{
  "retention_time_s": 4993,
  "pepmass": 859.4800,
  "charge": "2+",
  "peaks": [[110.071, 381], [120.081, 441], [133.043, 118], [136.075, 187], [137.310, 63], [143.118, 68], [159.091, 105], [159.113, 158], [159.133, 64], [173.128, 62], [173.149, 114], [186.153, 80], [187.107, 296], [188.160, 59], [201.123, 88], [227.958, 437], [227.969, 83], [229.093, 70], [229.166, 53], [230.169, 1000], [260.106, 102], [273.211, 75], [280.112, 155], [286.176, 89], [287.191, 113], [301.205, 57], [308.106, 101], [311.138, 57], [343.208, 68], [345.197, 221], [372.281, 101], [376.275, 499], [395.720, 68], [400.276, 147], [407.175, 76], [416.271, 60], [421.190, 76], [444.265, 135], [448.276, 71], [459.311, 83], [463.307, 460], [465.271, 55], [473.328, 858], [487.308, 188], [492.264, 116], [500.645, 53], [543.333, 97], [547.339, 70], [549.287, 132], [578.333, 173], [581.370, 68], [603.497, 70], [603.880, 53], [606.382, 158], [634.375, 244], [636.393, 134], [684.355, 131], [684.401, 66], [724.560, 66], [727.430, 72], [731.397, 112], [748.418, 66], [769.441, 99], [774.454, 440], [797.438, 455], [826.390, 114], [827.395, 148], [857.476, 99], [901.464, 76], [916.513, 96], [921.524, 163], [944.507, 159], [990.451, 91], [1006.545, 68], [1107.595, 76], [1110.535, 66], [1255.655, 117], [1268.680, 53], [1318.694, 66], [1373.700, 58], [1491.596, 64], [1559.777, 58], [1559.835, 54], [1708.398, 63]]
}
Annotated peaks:
immonium F	120.081
immonium Y	136.075
tag ion	230.169
b1	287.191
a2	372.281
y1	376.275
b2	400.276
a3	459.311
y2	463.307
b3	487.308
y3	578.333
a4	606.382
b4	634.375
a5	769.441
y5	774.454
b5	797.438
a6	916.513
y6	921.524
b6	944.507
b9	1255.655
y9	1318.694
Best hit: [TMT6plex]-GLSFYFPVDSK[TMT6plex]
Assignment confidence: near certain
Lower-ranked matches: -
Mass error: -2.2 ppm | Intensity explained: 43% | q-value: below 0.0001 | Observed mass: 1716.945 Da

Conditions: In terms of species, the sample is from Drosophila melanogaster. The sample was digested using trypsin. Acquisition: HCD on Orbitrap Fusion.